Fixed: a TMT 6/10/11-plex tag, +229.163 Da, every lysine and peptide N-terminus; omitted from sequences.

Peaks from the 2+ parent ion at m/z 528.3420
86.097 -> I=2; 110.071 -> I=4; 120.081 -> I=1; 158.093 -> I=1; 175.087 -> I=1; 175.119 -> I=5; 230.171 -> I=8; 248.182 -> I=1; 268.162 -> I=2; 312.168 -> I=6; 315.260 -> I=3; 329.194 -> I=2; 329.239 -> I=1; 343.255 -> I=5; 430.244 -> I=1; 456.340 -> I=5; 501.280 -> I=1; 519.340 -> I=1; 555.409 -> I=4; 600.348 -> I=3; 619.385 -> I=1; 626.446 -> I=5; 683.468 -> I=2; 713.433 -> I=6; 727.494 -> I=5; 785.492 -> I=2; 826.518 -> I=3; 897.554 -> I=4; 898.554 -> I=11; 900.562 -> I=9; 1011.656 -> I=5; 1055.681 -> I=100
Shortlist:
  LLVATPGR (weak)
  IIVATPGR (weak)
I/L variants: identical fragment masses.
Neutral mass: 1054.669 Da
Assignments (top candidate): 86.097: Imm-L/I, 158.093: y1-17, 175.119: y1, 230.171: whole tag, 312.168: y3-17, 315.260: a1, 329.194: y3, 343.255: b1, 430.244: y4, 456.340: b2, 501.280: y5, 519.340: precursor-18(2+), 555.409: b3, 600.348: y6, 626.446: b4, 713.433: y7, 727.494: b5, 1055.681: precursor

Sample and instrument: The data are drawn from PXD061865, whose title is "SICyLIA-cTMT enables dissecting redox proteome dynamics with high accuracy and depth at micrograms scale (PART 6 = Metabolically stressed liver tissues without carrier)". organism=Mus musculus. Conditions of this sample: strain: C57BL/6J background; material: liver; tmt channels: wild type and ob/ob mouse livers. Digestion enzyme: trypsin. Which instrument? Orbitrap Fusion Lumos. Peaks come from MaxQuant's processed lists, in which most multiply charged fragments are given as 1+.